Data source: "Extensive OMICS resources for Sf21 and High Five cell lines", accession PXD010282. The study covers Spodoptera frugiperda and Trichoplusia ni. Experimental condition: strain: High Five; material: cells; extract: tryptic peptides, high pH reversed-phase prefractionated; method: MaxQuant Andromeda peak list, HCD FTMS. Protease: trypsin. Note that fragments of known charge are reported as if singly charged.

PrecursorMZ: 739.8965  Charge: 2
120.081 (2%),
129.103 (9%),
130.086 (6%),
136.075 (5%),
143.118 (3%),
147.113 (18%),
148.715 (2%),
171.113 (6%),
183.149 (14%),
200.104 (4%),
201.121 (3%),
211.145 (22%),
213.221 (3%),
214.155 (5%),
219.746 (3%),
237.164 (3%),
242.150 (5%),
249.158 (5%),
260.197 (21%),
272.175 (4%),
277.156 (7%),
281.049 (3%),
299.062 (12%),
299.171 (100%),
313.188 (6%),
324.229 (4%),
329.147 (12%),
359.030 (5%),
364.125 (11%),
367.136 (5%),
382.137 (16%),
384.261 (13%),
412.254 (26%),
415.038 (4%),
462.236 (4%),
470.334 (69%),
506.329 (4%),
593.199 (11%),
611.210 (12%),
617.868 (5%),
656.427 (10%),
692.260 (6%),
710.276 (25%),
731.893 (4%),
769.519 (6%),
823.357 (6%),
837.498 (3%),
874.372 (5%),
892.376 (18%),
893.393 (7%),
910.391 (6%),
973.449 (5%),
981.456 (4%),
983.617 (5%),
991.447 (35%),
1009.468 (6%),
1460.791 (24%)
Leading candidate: EDHNDVLSVPLIK [99%]
Theoretical neutral mass: 1477.7777 Da
Precursor mass error: +0.5 ppm
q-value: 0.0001
Measured neutral mass: 1477.778 Da
Order not shown by the fragments: E1-D2, P10-L11
What each peak is: 470.334 -> y4 | 991.447 -> b9-H2O | 710.276 -> b6 | 211.145 -> internal PL | 260.197 -> y2 | 147.113 -> y1 | 892.376 -> b8-H2O | 382.137 -> b3 | 183.149 -> internal PL-CO | 329.147 -> internal NDV | 611.210 -> b5 | 364.125 -> b3-H2O | 593.199 -> b5-H2O | 656.427 -> y6 | 129.103 -> y1-H2O | 823.357 -> b7 | 769.519 -> y7 | 1009.468 -> b9 | 692.260 -> b6-H2O | 130.086 -> y1-NH3 | 910.391 -> b8 | 617.868 -> y11^2+ | 983.617 -> y9 | 367.136 -> internal DHN | 324.229 -> internal PLI